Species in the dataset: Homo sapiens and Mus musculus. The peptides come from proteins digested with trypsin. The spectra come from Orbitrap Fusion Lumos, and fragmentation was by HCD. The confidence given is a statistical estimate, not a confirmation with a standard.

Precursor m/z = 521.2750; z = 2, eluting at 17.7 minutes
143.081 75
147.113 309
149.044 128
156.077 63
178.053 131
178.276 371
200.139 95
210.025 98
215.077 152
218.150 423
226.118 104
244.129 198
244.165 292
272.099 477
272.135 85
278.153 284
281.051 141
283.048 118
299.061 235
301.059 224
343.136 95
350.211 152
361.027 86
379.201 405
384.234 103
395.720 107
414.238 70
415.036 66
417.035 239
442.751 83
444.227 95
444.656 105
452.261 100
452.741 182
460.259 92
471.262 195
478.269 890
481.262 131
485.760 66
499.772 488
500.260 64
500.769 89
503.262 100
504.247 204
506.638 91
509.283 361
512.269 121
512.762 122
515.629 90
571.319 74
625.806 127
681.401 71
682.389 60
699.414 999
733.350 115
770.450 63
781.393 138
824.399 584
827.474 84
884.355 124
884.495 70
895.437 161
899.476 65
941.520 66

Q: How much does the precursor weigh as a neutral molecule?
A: 1040.535 Da, which is the difference m/z − 1.00728 multiplied by 2.

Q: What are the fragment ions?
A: 147.113 is y1 +K | 218.150 is y2 +A | 699.414 is y6 | 350.211 is y6^2 | 770.450 is y7 +A | 827.474 is y8 +G | 414.238 is y8^2 | 884.495 is y9 +G | 442.751 is y9^2 | 941.520 is y10 +G | 471.262 is y10^2 | 215.077 is b3 +[Carbamyl]-GGG | 272.099 is b4 +G | 343.136 is b5 +A | 824.399 is b9 | 895.437 is b10 +A | 200.139 is y2-18 | 681.401 is y6-18 | 682.389 is y6-17 | 512.269 is precursor-18^2 | 512.762 is precursor-17^2 | 226.118 is internal-GAP

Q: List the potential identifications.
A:
- [Carbamyl]-GGGGAPLRDAK: highly likely, 90%

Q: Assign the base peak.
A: m/z 699.414 represents y6, namely the last 6 residues (PLRDAK), charge 1+.

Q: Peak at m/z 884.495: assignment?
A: For m/z 884.495, the assignment is y9: the last 9 residues (GGAPLRDAK), charge 1+.

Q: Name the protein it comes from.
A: Centrosome and spindle pole-associated protein 1 (CSPP1, Q1MSJ5, Homo sapiens), residues 674 to 684; number of other genes with the same peptide: 1.

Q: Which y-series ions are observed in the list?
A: y1, y2, y6, y7, y8, y9 and y10.